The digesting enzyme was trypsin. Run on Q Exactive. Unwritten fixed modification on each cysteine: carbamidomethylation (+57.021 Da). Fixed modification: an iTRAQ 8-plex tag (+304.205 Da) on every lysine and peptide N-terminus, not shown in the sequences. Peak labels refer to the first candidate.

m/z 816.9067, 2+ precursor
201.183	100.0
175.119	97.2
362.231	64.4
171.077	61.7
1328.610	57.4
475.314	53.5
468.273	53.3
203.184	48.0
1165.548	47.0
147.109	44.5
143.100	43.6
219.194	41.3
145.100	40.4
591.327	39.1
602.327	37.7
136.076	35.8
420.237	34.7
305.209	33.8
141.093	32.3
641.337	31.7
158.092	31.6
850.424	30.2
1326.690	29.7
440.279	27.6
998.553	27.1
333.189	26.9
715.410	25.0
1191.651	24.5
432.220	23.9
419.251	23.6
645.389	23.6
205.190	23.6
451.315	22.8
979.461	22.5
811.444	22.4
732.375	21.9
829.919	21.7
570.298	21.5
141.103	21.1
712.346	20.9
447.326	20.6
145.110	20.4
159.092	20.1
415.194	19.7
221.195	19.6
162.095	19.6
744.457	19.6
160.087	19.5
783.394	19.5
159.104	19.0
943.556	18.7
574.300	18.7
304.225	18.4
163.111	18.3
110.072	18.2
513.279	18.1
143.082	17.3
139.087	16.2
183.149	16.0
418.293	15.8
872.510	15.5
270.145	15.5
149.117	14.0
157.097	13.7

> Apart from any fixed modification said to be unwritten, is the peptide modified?
No, there is none to report.

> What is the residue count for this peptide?
The peptide has 10 residues.

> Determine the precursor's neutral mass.
Using (m/z − 1.00728) × 2, the mass is 1631.799 Da.

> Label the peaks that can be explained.
136.076: Y immonium; 158.092: y(1)-17; 159.092: W immonium; 175.119: y(1); 270.145: internal PAT; 440.279: a(1); 468.273: b(1); 574.300: y(5)-17; 591.327: y(5); 783.394: b(3); 850.424: y(7); 979.461: y(8); 1165.548: y(9)

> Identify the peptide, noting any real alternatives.
#1 YWEMQPATFR, 99%

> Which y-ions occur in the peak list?
y1, y5, y7, y8 and y9.

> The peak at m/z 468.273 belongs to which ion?
m/z 468.273 is identified as b(1), representing the first residue (Y), charge 1+.